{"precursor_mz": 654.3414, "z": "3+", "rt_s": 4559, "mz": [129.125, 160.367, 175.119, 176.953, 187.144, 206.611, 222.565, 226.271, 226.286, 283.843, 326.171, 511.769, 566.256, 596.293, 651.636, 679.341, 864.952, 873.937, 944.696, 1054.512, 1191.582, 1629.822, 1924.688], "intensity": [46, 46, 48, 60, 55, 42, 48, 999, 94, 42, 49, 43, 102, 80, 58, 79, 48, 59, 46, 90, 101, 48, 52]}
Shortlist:
1. LTELANKHDFLIFEDR, probability 90%
Modified residues: none
Chemical formula: C89H137N23O27
Precursor mass error: -1.6 ppm
Bonds covered: 7 of 15
Protein: Uridine 5'-monophosphate synthase (CHLRE_01g048950v5, A0A2K3E7W9)
Position in protein: 329-344
Protein's organism: Chlamydomonas reinhardtii
Precursor neutral mass: 1960.002 Da
Marked peaks: 175.119 -> y1, 187.144 -> a2, 326.171 -> b3-H2O, 511.769 -> b9++, 566.256 -> y4, 596.293 -> y9++, 679.341 -> y5, 873.937 -> y14++, 1054.512 -> y8, 1191.582 -> y9

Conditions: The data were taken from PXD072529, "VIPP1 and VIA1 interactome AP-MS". The study's record names Synechocystis sp. PCC 6803 and Chlamydomonas reinhardtii. The sample: extract: co-immunoprecipitation eluate, in-gel trypsin digest. The peptides come from proteins digested with trypsin. Fragmentation type: HCD.